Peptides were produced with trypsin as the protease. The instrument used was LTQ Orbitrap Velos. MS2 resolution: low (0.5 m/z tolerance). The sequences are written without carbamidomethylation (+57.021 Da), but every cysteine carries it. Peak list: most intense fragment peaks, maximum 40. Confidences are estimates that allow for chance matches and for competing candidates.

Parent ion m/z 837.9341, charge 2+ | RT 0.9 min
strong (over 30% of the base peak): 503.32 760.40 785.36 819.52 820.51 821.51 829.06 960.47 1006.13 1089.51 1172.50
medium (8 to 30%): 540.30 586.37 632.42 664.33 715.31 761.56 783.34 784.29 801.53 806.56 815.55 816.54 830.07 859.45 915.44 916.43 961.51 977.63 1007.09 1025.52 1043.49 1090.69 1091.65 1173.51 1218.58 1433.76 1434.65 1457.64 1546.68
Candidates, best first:
* KLNTEETVQEWVAK - 0.99
Modifications: none
Chemical formula: C74H119N19O25
Monoisotopic mass: 1673.8625 Da
Explained intensity: 48%
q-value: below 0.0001
Observed mass: 1673.854 Da
Residues the ladder does not order: N3-T4, W11-V12, A13-K14
Peak identities:
m/z 503.32: y4+
m/z 632.42: y5+
m/z 760.40: y6+
m/z 859.45: y7+
m/z 960.47: y8+
m/z 1089.51: y9+
m/z 1218.58: y10+
m/z 1433.76: y12+
m/z 1546.68: y13+
m/z 586.37: b5+
m/z 715.31: b6+
m/z 915.44: b8+
m/z 1043.49: b9+
m/z 1172.50: b10+
m/z 1457.64: b12+
m/z 1025.52: b9-H2O+
m/z 829.06: p-H2O++
m/z 961.51: y8+ M+1
m/z 1090.69: y9+ M+1
m/z 1173.51: b10+ M+1
m/z 1434.65: y12+ M+1